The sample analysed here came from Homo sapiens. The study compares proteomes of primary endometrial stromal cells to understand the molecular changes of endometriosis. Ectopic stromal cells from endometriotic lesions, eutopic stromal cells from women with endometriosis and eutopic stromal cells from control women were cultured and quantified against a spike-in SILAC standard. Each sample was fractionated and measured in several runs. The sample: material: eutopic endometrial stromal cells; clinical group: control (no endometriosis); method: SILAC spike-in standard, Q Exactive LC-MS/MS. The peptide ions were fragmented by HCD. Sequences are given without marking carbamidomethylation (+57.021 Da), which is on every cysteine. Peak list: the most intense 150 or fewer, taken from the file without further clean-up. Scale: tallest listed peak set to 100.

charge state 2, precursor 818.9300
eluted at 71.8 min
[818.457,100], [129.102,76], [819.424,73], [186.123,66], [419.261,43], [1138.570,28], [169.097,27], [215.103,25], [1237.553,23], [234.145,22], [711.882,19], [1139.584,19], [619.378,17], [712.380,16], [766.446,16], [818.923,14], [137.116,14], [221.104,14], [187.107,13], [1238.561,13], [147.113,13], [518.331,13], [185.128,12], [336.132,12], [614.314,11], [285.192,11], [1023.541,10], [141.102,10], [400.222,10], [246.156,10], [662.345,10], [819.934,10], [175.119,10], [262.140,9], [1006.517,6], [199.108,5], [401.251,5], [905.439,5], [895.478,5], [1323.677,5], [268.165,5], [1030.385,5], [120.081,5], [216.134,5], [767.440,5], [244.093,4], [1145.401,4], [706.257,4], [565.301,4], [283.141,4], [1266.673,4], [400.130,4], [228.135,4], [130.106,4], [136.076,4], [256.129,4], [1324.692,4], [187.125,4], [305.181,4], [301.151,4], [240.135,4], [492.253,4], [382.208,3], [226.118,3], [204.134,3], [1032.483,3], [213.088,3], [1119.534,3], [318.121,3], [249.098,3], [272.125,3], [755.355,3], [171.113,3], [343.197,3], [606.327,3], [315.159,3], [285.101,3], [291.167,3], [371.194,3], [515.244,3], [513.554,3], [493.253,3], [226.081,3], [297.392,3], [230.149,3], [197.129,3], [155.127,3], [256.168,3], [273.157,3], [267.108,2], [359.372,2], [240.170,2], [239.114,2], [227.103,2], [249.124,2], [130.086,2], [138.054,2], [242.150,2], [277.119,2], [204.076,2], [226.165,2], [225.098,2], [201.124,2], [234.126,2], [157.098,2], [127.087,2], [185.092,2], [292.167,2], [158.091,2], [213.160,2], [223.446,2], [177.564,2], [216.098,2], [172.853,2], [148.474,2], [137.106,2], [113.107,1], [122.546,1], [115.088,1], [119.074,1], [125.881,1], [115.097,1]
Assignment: VDVGKDQEFTVKSKG, near certain
PTMs: none
Monoisotopic mass: 1635.8468 Da
Measured neutral mass: 1635.845 Da
Peak labels: y2 (204.134), y3 (291.167), y4 (419.261), y5 (518.331), y6 (619.378), y7 (766.446), y8 (895.478), y9 (1023.541), y10 (1138.570), y11 (1266.673), y12 (1323.677), y12^2+ (662.345), y13^2+ (711.882), b2 (215.103), b4 (371.194), b6 (614.314), b10 (1119.534), y2-H2O (186.123), y3-H2O (273.157), y4-H2O (401.251), y9-NH3 (1006.517), a2 (187.107), a4 (343.197), int DVG (272.125), int VGK (285.192), int GKD (301.151), int DVGK (400.222), F immonium (120.081), y2-H2O isotope (187.125), y13^2+ isotope (712.380)